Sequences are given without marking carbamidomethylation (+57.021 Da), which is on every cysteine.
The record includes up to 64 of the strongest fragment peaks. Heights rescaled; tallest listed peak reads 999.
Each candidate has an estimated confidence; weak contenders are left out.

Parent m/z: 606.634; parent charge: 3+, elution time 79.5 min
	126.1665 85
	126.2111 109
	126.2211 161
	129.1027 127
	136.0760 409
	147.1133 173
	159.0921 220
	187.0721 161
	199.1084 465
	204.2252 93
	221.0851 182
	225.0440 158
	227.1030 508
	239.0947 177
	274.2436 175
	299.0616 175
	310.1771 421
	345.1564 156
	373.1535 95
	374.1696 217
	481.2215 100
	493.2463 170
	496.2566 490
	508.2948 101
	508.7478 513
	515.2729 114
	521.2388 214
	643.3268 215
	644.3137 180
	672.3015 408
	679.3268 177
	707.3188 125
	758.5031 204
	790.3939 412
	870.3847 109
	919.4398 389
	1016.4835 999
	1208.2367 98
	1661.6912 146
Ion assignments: {"y1-18": 129.1027, "immonium Y": 136.0760, "y1": 147.1133, "immonium W": 159.0921, "internal-GE": 187.0721, "internal-PE-28": 199.1084, "internal-PE": 227.1030, "y2": 310.1771, "internal-PEF": 374.1696, "internal-FFW": 481.2215, "y3": 496.2566, "y7^2": 508.7478, "internal-PEFF": 521.2388, "y4": 643.3268, "b7-17": 672.3015, "internal-PEFFW": 707.3188, "y5": 790.3939, "internal-PEFFWY": 870.3847, "y6": 919.4398, "y7": 1016.4835}
First choice: LANGFGEIPEFFWYK
Chance of being right: 99%
Chemical formula: C91H120N18O22
Cleavages seen: 7 of 14
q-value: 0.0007
Source protein: Larval serum protein 1 gamma chain (Lsp1gamma, P11997)
Measured neutral mass: 1816.880 Da
Order not fixed by the main ion series: L1-I8

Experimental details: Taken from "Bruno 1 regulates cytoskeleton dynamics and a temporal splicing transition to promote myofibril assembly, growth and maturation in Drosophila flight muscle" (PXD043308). Biological source: Drosophila melanogaster. Protein digestion was performed with trypsin. Instrument = Q Exactive HF; fragmentation = HCD.